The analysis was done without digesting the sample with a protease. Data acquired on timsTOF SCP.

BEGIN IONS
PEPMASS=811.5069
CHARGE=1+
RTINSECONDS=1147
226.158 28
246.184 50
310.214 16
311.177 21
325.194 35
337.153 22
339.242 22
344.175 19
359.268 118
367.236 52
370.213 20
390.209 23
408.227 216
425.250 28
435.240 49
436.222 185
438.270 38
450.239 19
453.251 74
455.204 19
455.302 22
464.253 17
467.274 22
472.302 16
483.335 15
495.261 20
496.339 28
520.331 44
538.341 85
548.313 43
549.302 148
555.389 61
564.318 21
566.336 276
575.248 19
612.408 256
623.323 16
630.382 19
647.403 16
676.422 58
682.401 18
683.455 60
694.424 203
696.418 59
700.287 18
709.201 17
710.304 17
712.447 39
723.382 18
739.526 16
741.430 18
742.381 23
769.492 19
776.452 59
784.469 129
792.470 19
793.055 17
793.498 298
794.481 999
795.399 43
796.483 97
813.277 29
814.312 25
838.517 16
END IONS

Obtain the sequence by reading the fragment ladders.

With m/z 811.5069 and charge 1+, the precursor has a neutral mass of 810.500 Da.

Reading the y ions from the C-terminus, with water plus a proton (19.018) as the start:
y2 246.184: +227.166 = tentatively K + V, order unknown
y3 359.268: +113.084 = L/I
y5 555.389: +196.121 = tentatively P + V, order unknown
y6 612.408: +57.019 = G
y7 683.455: +71.047 = A
From the final y ion to the whole peptide (MH+): 128.05 = Q

b series, N-terminal end first, starting from the mass of a proton (1.007):
b(n) 453.251: +452.244 = residues left unassigned
b(n) 566.336: +113.085 = L/I
b(n) 694.424: +128.088 = K
Delta mass, final b ion to full peptide (MH+ minus water): 99.07 = V

Partial sequence: QAG<196.121>LKV. Any L could be I.

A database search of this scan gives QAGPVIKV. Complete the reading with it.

The gap of 196.121 is PV, calculated 196.121.
Calculated mass 810.496 Da; observed 810.500 Da.

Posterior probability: 99%
Peak annotations: 794.481: precursor-NH3; 793.498: precursor-H2O; 566.336: b6; 612.408: y6; 694.424: b7; 436.222: b5-NH3; 549.302: b6-NH3; 359.268: y3; 538.341: a6; 453.251: b5; 555.389: y5; 683.455: y7; 676.422: b7-H2O; 367.236: internal-GPVI; 246.184: y2; 435.240: b5-H2O; 548.313: b6-H2O; 325.194: internal-AGPV; 425.250: a5; 337.153: b4-NH3; 310.214: internal-PVI